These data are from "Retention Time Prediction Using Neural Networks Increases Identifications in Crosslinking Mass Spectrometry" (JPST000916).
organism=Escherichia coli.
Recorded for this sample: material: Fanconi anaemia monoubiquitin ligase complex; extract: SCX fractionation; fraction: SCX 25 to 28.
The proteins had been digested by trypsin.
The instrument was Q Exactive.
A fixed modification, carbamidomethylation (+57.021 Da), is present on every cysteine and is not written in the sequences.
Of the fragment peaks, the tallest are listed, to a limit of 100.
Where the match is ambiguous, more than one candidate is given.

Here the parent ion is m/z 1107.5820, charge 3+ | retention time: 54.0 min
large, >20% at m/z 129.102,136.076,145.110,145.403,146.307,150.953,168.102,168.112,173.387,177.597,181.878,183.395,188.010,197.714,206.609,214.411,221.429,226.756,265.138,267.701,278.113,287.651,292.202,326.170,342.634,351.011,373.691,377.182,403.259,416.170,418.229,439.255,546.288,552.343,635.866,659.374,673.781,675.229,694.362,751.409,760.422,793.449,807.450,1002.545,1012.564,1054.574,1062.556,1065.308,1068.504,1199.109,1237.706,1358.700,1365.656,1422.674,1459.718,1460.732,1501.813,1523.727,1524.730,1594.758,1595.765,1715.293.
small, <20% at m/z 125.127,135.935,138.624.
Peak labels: 418.23 -> y4, 546.29 -> y5, 659.37 -> y6, 760.42 -> y7, 1002.55 -> y9, 1365.66 -> y12, 1422.67 -> y13, 1523.73 -> y14, 1594.76 -> y15, 278.11 -> b3, 377.18 -> b4, 1062.56 -> b11, 694.36 -> b14^2+, 807.45 -> b16^2+, 129.10 -> y1-18, 1459.72 -> y14-64, 326.17 -> internal PDI, 439.26 -> internal PDII, 136.08 -> imm Y, 1460.73 -> y14-64 iso1, 1524.73 -> y14 iso1, 1595.77 -> y15 iso1
Suggested sequence: GGYVLKDSGGKPDIILIATGSEM(ox)EITLQAAEK
How sure: high
Runners-up: nothing close
Modifications: oxidation on M23; Monoisotopic mass: 3319.7221 Da; Precursor mass error: +0.6 ppm; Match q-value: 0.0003